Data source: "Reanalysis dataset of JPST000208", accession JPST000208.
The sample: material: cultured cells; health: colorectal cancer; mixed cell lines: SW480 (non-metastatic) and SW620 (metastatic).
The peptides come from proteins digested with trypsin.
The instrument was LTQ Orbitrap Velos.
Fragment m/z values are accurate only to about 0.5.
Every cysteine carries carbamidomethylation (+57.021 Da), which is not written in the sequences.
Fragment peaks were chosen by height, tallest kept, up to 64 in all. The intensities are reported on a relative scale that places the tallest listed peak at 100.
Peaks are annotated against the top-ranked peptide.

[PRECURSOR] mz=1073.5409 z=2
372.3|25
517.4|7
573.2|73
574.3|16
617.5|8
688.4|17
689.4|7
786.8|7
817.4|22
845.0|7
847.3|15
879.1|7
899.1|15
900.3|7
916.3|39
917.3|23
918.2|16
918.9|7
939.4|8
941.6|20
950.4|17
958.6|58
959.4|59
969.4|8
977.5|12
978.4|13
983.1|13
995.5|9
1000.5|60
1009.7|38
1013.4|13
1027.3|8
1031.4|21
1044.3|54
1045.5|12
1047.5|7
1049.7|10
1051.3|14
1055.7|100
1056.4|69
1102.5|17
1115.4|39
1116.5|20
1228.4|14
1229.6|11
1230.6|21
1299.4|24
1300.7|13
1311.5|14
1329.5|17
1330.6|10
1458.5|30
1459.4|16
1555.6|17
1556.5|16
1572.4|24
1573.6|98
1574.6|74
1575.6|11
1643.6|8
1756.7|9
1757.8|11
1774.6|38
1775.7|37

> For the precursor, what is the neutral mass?
Evaluating 2 × (m/z − 1.00728) gives 2145.067 Da.

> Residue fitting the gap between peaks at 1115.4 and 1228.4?
Gap 113.0: leucine or isoleucine (L/I), residue mass 113.1.

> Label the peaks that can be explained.
372.3 → y3
573.2 → y5
688.4 → y6
689.4 → y6 M+1
786.8 → y15++
817.4 → y7
847.3 → b8
916.3 → y8
917.3 → y8 M+1
959.4 → y18++
1000.5 → b19++
1013.4 → b10-H2O
1027.3 → y9-NH3
1031.4 → b10
1044.3 → y9
1102.5 → b11
1115.4 → y10
1116.5 → y10 M+1
1228.4 → y11
1230.6 → b12
1299.4 → y12
1311.5 → b13-H2O
1329.5 → b13
1330.6 → b13 M+1
1458.5 → b14
1459.4 → b14 M+1
1555.6 → b15-H2O or y15-NH3
1572.4 → y15
1573.6 → b15
1574.6 → b15 M+1
1643.6 → b16-NH3
1756.7 → b17-H2O
1774.6 → b17
1775.7 → b17 M+1

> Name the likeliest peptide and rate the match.
TKTENSGEALAKVEDSNPQK
How sure: secure, 99%

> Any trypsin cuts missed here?
2, after K2 and K12.

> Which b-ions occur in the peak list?
b8, b10, b11, b12, b13, b14, b15, b17 and b19.

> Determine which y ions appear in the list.
y3, y5, y6, y7, y8, y9, y10, y11, y12, y15 and y18.

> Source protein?
Thymocyte nuclear protein 1 (THYN1, Q9P016), residues 23 to 42.